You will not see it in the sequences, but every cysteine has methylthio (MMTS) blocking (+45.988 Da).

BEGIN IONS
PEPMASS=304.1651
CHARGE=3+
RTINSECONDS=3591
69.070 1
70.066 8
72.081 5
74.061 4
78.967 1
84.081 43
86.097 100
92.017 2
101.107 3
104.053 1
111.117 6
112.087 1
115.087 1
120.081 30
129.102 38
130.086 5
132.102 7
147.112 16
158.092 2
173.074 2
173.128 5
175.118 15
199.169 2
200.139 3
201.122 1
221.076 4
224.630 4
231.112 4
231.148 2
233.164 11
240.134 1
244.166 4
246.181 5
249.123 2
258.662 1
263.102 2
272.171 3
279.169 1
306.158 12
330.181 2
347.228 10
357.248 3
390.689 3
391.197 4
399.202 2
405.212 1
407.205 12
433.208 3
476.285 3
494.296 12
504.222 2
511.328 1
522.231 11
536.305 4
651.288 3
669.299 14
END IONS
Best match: LKFDTMR (very high, 99%)
Modifications: none
Intensity explained: 59%
Bond coverage: 6 of 6
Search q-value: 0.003
Taxon: Saccharomyces cerevisiae
Residues the ladder does not order: none
Assignments:
imm. L/I: 86.10
imm. K-NH3: 84.08
imm. F: 120.08
y1: 175.12
y5: 669.30
y3: 407.21
y2: 306.16
y4: 522.23
imm. T: 74.06
internal KFD: 391.20
y5-H2O: 651.29
y6-NH3^2+: 390.69
imm. K: 101.11
internal FD: 263.10
y1-NH3: 158.09
y6^2+: 399.20
y4-H2O: 504.22
imm. M: 104.05
imm. R-NH3: 112.09

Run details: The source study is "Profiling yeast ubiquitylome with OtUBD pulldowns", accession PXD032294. Organism: Saccharomyces cerevisiae. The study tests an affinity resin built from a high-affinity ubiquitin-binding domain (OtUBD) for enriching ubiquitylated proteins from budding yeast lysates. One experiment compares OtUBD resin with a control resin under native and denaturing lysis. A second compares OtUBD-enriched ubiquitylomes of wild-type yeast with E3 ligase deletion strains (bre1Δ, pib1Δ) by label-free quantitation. Sample details: material: whole cell lysate, affinity pulldown eluate; medium: YPD; time: mid-exponential phase. The peptides come from proteins digested with trypsin. Instrument: Q Exactive.